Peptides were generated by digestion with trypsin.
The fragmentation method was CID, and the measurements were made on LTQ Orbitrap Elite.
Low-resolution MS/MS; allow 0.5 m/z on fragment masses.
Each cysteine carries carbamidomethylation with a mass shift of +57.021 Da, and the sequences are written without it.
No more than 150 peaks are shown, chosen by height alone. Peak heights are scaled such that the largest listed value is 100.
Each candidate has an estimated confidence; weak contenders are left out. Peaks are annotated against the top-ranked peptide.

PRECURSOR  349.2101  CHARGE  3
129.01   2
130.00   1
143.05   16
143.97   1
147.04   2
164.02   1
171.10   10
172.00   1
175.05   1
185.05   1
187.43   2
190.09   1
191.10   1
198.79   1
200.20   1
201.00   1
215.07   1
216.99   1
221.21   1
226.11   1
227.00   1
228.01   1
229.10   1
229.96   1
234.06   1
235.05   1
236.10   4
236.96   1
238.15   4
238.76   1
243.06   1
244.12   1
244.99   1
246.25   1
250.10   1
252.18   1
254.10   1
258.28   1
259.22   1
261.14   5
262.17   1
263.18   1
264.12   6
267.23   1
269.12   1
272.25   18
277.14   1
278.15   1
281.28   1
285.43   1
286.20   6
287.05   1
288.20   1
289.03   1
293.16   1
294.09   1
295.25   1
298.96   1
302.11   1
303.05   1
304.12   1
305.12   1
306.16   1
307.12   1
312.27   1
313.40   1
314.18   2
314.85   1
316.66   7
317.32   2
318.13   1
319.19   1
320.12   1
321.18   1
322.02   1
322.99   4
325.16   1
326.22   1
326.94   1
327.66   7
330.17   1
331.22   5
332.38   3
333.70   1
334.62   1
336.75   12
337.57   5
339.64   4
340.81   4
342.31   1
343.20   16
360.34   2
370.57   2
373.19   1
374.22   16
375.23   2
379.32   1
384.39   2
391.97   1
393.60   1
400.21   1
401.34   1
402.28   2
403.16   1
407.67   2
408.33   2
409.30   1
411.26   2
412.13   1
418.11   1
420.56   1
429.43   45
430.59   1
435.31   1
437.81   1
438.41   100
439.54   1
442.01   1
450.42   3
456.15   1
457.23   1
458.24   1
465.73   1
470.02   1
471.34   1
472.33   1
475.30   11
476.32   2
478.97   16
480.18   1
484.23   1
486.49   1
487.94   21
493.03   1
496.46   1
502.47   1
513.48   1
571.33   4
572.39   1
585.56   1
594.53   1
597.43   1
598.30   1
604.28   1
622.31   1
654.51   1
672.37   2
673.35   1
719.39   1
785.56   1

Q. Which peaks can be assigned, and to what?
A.
  261.14 y2
  374.22 y3
  475.30 y4
  238.15 y4^2+
  360.34 y6^2+
  438.41 y7^2+
  487.94 y8^2+
  171.10 b2
  571.33 b5
  286.20 b5^2+
  672.37 b6
  336.75 b6^2+
  450.42 b8^2+
  429.43 y7-H2O^2+
  478.97 y8-H2O^2+
  327.66 b6-H2O^2+
  143.05 a2
  343.20 parent-H2O^3+
  375.23 y3 M+1
  476.32 y4 M+1
  572.39 b5 M+1
  673.35 b6 M+1

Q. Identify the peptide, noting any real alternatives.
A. AVRPFTINK
How sure: very strong, 99%
Not ruled out: -

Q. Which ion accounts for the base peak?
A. That's y7^2+ at m/z 438.41, in other words the last 7 residues (RPFTINK), charge 2+.

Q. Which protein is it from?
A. Glycerophosphoryl diester phosphodiesterase (HNR31_000144, A0A7V9Z3I4), residues 203 to 211.